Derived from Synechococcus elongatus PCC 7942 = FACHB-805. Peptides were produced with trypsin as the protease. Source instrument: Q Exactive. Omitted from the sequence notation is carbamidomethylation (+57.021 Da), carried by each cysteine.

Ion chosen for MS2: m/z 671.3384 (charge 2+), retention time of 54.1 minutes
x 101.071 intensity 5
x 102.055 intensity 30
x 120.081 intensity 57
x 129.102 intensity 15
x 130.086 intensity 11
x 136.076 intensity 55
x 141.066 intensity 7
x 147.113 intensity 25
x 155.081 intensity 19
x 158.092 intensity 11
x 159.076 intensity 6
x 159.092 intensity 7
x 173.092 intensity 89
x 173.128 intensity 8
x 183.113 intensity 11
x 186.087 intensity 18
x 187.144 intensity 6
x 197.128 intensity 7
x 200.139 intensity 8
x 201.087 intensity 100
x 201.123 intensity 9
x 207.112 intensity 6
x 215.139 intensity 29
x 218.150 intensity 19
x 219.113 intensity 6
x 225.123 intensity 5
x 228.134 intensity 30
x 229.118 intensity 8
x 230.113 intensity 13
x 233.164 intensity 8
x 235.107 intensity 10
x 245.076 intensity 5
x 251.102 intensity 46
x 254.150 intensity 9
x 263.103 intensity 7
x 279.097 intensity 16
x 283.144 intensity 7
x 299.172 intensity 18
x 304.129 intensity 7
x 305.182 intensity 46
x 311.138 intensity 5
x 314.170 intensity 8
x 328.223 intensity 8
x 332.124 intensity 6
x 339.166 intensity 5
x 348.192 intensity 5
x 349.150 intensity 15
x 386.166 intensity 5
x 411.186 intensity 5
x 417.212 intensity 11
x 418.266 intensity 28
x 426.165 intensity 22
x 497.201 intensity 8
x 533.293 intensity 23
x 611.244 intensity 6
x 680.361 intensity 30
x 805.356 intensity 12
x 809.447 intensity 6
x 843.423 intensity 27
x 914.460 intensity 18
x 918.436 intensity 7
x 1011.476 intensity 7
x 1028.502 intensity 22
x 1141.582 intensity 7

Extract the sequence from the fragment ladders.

With m/z 671.3384 and charge 2+, the precursor has a neutral mass of 1340.662 Da.

y ladder as read from the C-terminus, with water plus a proton (19.018) as the base:
y1 147.113: +128.095 = K
y2 218.150: +71.037 = A
y3 305.182: +87.032 = S
y4 418.266: +113.084 = L/I
y5 533.293: +115.027 = D
y6 680.361: +147.068 = F
y7 843.423: +163.062 = Y
y8 914.460: +71.037 = A
y9 1028.502: +114.042 = N
y10 1141.582: +113.080 = L/I
End of the y ladder to MH+: 200.09 = perhaps A + E (order unknown)

b series, read from the N-terminus, beginning at a proton (1.007):
b2 201.087: +200.080 = perhaps A + E (order unknown)
b3 314.170: +113.083 = L/I

Putting the steps together: (200.080 Da)LNAYFDLSAK. This is not a full sequence. Any L could be I.

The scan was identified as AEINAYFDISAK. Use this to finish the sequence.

The gap of 200.080 is AE, calculated 200.080.
Total: 1340.661 Da calculated, 1340.662 Da from the precursor.

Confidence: confident, 99%
What each peak is: {"102.055": "immonium E", "120.081": "immonium F", "129.102": "y1-H2O", "130.086": "y1-NH3", "136.076": "immonium Y", "141.066": "internal SA-H2O", "147.113": "y1", "158.092": "internal NA-CO", "159.076": "internal SA", "173.092": "a2", "186.087": "internal NA", "200.139": "y2-H2O", "201.087": "b2", "201.123": "y2-NH3", "207.112": "internal AY-CO", "218.150": "y2", "228.134": "internal IN", "229.118": "internal DI", "235.107": "internal AY", "263.103": "internal FD", "283.144": "internal YF-CO", "299.172": "internal INA", "305.182": "y3", "311.138": "internal YF", "314.170": "b3", "349.150": "internal NAY", "411.186": "b4-NH3", "418.266": "y4", "426.165": "internal YFD", "497.201": "internal AYFD", "533.293": "y5", "680.361": "y6", "843.423": "y7", "914.460": "y8", "1011.476": "y9-NH3", "1028.502": "y9", "1141.582": "y10"}